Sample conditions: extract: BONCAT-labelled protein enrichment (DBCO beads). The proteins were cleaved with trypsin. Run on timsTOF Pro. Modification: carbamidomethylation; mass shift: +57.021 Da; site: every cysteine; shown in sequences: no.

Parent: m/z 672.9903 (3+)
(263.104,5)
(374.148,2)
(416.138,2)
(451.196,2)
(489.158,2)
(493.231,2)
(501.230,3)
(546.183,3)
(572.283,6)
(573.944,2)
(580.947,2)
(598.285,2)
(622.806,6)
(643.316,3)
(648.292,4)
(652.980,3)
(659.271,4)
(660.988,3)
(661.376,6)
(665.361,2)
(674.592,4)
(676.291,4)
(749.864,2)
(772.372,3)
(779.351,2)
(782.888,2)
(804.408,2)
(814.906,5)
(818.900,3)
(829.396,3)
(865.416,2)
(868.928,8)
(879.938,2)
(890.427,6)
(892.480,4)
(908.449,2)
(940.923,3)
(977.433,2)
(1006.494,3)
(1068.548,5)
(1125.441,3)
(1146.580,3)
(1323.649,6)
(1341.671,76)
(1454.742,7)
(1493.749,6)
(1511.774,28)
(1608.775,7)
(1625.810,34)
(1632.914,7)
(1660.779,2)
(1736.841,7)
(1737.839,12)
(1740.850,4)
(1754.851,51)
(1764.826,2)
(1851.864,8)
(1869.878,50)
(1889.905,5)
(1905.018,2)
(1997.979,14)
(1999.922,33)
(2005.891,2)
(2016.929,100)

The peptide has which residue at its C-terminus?
K = lysine.

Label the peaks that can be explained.
1006.494: y9
572.283: y10++
622.806: y11++
1341.671: y12
1454.742: y13
1511.774: y14
1625.810: y15
1754.851: y16
1869.878: y17
263.104: b2
676.291: b6
1323.649: y12-H2O
1493.749: y14-H2O
1608.775: y15-NH3
804.408: y15-H2O++
1736.841: y16-H2O
1737.839: y16-NH3
868.928: y16-H2O++
1851.864: y17-H2O
489.158: b4-NH3
546.183: b5-NH3
659.271: b6-NH3
648.292: a6
416.138: int. DENG

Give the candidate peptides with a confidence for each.
FDENGLPTHDTEGKELSK
Conf.: 99%

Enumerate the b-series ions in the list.
b2 and b6.

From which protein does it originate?
Cysteine--tRNA ligase, cytoplasmic (Cars1, Q9ER72), residues 784 to 801.

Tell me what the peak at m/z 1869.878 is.
m/z 1869.878 is labelled y17, which refers to the last 17 residues (DENGLPTHDTEGKELSK), charge 1+.